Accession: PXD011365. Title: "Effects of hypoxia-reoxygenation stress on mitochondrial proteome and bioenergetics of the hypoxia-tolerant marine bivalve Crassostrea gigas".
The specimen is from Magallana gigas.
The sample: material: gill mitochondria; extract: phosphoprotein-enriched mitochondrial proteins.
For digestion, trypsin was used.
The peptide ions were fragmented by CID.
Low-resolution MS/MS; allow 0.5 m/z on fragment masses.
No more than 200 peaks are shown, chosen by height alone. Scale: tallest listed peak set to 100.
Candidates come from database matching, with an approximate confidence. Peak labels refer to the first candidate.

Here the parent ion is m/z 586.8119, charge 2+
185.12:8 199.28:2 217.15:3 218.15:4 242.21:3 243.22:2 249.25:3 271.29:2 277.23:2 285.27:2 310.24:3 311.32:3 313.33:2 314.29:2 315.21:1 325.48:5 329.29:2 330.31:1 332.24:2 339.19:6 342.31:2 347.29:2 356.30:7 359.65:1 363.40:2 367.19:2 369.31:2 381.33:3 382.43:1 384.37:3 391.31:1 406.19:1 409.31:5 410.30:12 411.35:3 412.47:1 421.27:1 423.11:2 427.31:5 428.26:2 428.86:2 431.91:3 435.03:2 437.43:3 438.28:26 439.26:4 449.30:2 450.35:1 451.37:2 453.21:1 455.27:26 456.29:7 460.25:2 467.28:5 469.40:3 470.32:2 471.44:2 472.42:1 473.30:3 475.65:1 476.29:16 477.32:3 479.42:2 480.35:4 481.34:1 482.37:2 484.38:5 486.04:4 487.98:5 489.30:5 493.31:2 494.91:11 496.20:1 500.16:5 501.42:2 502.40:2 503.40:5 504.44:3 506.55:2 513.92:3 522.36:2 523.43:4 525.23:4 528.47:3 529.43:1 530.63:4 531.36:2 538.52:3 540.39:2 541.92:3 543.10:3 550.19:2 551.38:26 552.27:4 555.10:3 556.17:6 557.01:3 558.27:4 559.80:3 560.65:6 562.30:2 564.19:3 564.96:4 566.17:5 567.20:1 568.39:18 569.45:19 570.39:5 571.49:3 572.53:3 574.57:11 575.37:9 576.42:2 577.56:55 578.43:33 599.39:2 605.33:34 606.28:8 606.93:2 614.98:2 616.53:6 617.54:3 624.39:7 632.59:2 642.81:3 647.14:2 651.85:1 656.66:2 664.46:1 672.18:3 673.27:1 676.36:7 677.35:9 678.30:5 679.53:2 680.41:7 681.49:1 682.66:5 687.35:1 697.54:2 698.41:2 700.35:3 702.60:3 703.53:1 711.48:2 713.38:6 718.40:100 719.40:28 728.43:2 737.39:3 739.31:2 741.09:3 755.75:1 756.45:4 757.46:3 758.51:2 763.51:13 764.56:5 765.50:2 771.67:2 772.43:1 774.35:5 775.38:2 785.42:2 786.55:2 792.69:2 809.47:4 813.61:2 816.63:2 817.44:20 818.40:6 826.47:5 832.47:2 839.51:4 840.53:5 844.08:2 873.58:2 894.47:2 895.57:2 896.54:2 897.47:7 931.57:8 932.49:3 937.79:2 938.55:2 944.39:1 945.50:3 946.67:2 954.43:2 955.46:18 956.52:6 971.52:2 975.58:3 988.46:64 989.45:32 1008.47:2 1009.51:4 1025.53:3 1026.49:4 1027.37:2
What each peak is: 185.12 (b2+); 218.15 (y2+); 242.21 (b3+); 339.19 (b4-NH3+); 347.29 (y3+); 356.30 (b4+); 438.28 (b5-NH3+); 439.26 (b5-NH3+ iso1); 455.27 (b5+); 456.29 (b5+ iso1); 476.29 (y4+); 477.32 (y4+ iso1); 494.91 (y9++); 551.38 (b6-NH3+ or y10++); 568.39 (b6+); 577.56 (prec-H2O++); 605.33 (y5+); 606.28 (y5+ iso1); 680.41 (b7-NH3+); 681.49 (b7-NH3+ iso1); 700.35 (y6-H2O+); 718.40 (y6+); 719.40 (y6+ iso1); 817.44 (y7+); 818.40 (y7+ iso1); 826.47 (b8+); 931.57 (y8+); 932.49 (y8+ iso1); 955.46 (b9+); 956.52 (b9+ iso1); 971.52 (y9-NH3+); 988.46 (y9+); 989.45 (y9+ iso1); 1009.51 (b10-NH3+); 1026.49 (b10+); 1027.37 (b10+ iso1)
Call: ALGNVLEEEAK
P(correct): 0.99
Precursor mass error: +0.7 ppm
Matched intensity: 52%
Measured neutral mass: 1171.609 Da
Order not shown by the fragments: A1-L2